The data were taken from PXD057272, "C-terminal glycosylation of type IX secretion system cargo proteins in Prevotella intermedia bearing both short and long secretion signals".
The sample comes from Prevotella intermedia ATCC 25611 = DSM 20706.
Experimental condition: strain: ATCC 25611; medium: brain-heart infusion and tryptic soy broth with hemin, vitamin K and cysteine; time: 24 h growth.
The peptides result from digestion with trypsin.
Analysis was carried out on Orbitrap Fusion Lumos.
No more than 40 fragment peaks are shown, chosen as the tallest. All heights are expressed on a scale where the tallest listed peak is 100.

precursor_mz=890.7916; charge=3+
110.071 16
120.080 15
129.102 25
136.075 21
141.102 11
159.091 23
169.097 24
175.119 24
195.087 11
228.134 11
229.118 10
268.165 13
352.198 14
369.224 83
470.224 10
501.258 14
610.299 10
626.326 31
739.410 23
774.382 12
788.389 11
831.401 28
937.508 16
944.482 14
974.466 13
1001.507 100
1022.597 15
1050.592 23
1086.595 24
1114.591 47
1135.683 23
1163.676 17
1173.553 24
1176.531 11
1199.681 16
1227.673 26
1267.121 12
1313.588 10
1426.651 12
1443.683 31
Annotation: y(7) = 788.389, y(8) = 974.466, y(10) = 1176.531, y(13) = 1443.683, b(6) = 774.382, b(7) = 831.401, b(8) = 944.482, b(9) = 1001.507, b(9)++ = 501.258, b(10) = 1114.591, b(11) = 1227.673, y(2)-H2O = 228.134, y(2)-NH3 = 229.118, y(13)-NH3 = 1426.651, b(9)-CH4SO = 937.508, b(10)-CH4SO = 1050.592, b(11)-CH4SO = 1163.676, b(14)-NH3++ = 739.410, a(10) = 1086.595, a(11) = 1199.681, internal-PA-CO = 141.102, internal-PA = 169.097, internal-PAV = 268.165, internal-PAVSD = 470.224, W immonium = 159.091
Peptide candidates:
1. M(+15.99)REEIVGLGIIPAVSDWKNDNANL	90%
Elemental formula: C116H188N32O38S | Precursor mass error: +1.7 ppm | Protein's organism: Prevotella intermedia | Observed mass: 2669.353 Da